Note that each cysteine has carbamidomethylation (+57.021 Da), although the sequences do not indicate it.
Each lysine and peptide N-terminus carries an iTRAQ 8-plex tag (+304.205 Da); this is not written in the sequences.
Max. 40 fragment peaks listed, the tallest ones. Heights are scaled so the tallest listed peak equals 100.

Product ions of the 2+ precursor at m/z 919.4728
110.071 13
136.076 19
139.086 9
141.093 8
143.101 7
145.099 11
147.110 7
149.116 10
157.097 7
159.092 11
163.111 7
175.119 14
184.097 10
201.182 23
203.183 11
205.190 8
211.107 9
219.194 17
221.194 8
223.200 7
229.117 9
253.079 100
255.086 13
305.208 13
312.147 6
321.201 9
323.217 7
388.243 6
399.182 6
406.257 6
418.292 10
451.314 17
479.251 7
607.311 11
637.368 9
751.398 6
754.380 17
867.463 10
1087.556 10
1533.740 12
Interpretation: TMVDQWVEEQLR
P(correct): 0.90
Error: -2.0 ppm; Intensity explained: 12%; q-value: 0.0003; Observed mass: 1836.931 Da; Residues the ladder does not order: M2-D4, Q5-L11
Interpreted peaks: 175.119 [y1], 1533.740 [b10-NH3], 159.092 [imm(W)], 1087.556 [y8], 406.257 [b1], 751.398 [b4]

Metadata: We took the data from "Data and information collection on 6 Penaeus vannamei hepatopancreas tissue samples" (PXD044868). Derived from Penaeus vannamei. Recorded for this sample: material: hepatopancreas; treatment: white spot syndrome virus infection; time: 12 h post infection. The sample was digested using trypsin. Measured on Q Exactive HF.